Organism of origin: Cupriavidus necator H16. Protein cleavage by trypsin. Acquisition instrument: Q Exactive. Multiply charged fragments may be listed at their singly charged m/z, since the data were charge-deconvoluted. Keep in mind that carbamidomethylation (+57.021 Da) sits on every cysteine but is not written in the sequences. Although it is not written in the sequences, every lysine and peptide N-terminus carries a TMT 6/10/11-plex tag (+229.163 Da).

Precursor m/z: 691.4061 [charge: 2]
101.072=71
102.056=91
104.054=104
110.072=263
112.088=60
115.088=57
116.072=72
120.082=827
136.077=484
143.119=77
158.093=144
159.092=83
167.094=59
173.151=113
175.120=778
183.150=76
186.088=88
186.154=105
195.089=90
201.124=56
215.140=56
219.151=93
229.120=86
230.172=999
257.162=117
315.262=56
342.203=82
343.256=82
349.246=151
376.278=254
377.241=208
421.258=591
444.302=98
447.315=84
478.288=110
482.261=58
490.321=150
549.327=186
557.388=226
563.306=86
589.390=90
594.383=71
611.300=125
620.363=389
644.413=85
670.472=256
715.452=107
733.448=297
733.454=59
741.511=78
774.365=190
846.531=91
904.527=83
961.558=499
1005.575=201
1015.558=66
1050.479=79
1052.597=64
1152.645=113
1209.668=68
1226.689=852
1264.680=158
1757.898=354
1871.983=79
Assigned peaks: 175.120 = y1 +R; 421.258 = y3 +FV; 904.527 = y8; 1005.575 = y9 +T; 377.241 = b1 +F; 478.288 = b2 +T; 549.327 = b3 +A; 620.363 = b4 +A; 733.448 = b5 +L; 846.531 = b6 +L; 961.558 = b7 +D; 158.093 = y1-NH3; 257.162 = y2-NH3; 349.246 = a1; 342.203 = internal LLD; 112.088 = immonium R-NH3; 120.082 = immonium F; 230.172 = cleaved tag
Assignment: FTAALLDFVR
Assignment confidence: 99%
Calculated monoisotopic mass: 1380.7968 Da
Matched intensity: 49%
Cleavages seen: 8 of 9
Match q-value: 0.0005
Protein's organism: Cupriavidus necator
Order taken from the database: F8-V9